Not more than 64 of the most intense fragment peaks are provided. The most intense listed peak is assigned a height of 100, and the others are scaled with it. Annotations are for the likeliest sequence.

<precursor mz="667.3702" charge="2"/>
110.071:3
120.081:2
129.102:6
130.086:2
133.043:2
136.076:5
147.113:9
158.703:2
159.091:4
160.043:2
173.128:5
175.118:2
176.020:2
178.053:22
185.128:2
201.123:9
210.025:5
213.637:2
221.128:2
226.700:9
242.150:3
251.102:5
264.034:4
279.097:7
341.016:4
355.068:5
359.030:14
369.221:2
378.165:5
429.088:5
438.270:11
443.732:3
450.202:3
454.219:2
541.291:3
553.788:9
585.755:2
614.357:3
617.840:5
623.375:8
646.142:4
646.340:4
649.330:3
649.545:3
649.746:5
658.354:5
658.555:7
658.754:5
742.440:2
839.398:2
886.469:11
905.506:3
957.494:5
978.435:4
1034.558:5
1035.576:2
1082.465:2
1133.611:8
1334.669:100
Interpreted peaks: 129.102 -> y1-H2O, 130.086 -> y1-NH3, 136.076 -> Imm-Y, 147.113 -> y1, 173.128 -> a2, 201.123 -> b2, 614.357 -> y5, 658.354 -> p-H2O(2+), 742.440 -> y6, 905.506 -> y7, 1034.558 -> y8, 1133.611 -> y9
Ranked matches:
1) SLVEYKPELQK, probable
Theoretical neutral mass: 1332.7289 Da
Error: -2.3 ppm
Matched intensity: 17%
Backbone bonds with an ion: 6 of 10
Cleavage: one end was not made by the enzyme

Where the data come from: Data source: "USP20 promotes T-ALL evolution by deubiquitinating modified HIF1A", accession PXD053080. Sample: Homo sapiens. The peptides result from digestion with trypsin. Tandem mass spectra were obtained on Orbitrap Exploris 480. Where isotope peaks gave a fragment's charge, it was converted to its singly charged m/z.